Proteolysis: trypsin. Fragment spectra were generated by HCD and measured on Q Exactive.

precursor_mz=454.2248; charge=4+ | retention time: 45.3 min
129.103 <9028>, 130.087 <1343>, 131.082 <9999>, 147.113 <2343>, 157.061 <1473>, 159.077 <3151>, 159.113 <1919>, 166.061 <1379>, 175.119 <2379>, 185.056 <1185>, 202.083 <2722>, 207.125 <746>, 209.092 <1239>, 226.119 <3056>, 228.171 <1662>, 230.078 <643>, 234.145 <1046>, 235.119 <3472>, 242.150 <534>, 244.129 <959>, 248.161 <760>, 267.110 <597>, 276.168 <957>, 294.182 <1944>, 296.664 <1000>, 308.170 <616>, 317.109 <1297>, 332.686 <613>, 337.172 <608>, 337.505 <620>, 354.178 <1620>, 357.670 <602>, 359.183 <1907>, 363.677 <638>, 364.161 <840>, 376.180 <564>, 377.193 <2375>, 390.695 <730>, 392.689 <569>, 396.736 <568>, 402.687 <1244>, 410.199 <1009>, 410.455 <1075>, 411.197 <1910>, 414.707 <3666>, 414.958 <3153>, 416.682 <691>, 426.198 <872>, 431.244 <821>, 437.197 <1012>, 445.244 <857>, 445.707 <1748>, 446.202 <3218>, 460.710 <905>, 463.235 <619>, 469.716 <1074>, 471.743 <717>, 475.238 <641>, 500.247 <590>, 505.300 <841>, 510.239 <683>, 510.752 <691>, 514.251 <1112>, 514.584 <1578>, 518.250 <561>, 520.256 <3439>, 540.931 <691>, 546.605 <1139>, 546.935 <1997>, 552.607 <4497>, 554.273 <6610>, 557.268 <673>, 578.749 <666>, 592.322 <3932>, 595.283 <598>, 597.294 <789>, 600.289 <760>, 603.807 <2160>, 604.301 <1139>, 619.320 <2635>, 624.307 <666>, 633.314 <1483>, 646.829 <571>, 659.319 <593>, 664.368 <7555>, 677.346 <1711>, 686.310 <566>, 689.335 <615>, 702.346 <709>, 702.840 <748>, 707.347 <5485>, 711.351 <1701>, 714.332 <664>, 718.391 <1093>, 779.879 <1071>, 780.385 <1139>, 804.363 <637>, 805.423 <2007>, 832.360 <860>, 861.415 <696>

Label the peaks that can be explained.
y1-H2O	129.103
y1-NH3	130.087
a2	131.082
y1	147.113
b2	159.077
y2	294.182
internal PHE	364.161
internal HSVS	411.197
y14++++	414.707
y14++++ isotope	414.958
y3	431.244
y8-NH3++	463.235
y8++	471.743
y13+++	520.256
y14+++	552.607
y10++	597.294
internal PHEVH	600.289
y5	619.320
y11++	646.829
y12-H2O++	702.346
y12-NH3++	702.840
y12++	711.351
internal PHEVHN	714.332
y6	718.391
y13++	779.879
y13++ isotope	780.385
y7	805.423

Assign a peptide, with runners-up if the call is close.
1. SAPHEVHNHSVSTHFK: firm